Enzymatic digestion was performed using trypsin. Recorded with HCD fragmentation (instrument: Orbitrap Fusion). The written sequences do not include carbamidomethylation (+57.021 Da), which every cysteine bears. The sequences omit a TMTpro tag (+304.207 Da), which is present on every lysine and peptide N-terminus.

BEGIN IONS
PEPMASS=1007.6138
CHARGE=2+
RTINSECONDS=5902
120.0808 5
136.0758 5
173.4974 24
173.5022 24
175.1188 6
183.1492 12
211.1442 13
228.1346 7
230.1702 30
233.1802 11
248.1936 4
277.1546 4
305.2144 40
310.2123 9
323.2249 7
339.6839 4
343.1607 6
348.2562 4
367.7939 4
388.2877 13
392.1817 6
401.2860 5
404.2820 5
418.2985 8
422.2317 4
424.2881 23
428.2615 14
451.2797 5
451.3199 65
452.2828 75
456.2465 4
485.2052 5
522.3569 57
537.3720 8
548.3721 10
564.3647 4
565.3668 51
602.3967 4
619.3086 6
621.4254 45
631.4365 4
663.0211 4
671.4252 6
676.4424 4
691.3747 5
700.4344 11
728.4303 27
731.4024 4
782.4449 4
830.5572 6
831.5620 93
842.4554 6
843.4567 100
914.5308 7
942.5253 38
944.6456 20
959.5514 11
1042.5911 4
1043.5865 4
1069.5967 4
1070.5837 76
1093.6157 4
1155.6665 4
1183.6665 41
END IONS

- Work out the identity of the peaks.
  y1 +K = 451.3199, y2 +A = 522.3569, y3 +V = 621.4254, y5 +PI = 831.5620, y6 +L = 944.6456, b1 +F = 452.2828, b2 +L = 565.3668, b3 +Y = 728.4303, b4 +D = 843.4567, b5 +V = 942.5253, b6 +Q = 1070.5837, b7 +L = 1183.6665, a1 = 424.2881, a2 = 537.3720, a3 = 700.4344, a5 = 914.5308, a6 = 1042.5911, a7 = 1155.6665, int(LP-CO) = 183.1492, int(LP) = 211.1442, int(VQ) = 228.1346, int(LY) = 277.1546, int(PIV) = 310.2123, int(DVQ) = 343.1607, int(LYD) = 392.1817, int(DVQL) = 456.2465, imm F = 120.0808, imm Y = 136.0758, tag ion = 305.2144, a6 isotope = 1043.5865

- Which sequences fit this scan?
  FLYDVQLPIVAK
Confidence in the match: secure
Lower-ranked matches: nothing close